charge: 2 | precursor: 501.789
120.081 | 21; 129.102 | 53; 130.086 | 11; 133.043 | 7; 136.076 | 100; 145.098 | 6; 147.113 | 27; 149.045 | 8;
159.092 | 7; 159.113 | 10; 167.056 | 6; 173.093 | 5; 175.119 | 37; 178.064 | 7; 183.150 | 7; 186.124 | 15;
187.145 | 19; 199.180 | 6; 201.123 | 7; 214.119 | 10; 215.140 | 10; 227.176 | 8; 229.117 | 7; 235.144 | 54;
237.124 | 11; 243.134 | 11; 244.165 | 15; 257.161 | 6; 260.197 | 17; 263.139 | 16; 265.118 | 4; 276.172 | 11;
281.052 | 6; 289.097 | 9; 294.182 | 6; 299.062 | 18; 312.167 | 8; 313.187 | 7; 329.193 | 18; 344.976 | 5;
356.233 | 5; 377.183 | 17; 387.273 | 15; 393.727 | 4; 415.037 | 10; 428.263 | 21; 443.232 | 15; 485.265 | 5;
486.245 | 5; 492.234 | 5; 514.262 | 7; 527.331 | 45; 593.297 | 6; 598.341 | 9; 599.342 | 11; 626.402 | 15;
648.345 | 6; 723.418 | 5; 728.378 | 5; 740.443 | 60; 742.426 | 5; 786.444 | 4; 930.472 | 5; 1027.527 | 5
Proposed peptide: YVNVVVPGR
Estimated probability: 0.99
Next best: none
Molecular formula: C46H75N13O12
Calculated mass: 1001.5658 Da
Matched intensity: 47%
Source protein: F5/8 type C domain-containing protein (LOC127367577, A0A8C4DJV4)
Taxon: Dicentrarchus labrax
Matched peaks: y1 175.12; y3 329.19; y4 428.26; y5 527.33; y6 626.40; y7 740.44; b2 263.14; b3 377.18; y3-NH3 312.17; y7-NH3 723.42; a2 235.14; int VN-CO 186.12; int VN 214.12; int VNV 313.19; Imm-Y 136.08

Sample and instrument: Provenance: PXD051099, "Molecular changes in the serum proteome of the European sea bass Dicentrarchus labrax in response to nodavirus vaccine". Source organism: Dicentrarchus labrax. The peptides come from proteins digested with trypsin. The spectra were recorded on Orbitrap Exploris 480.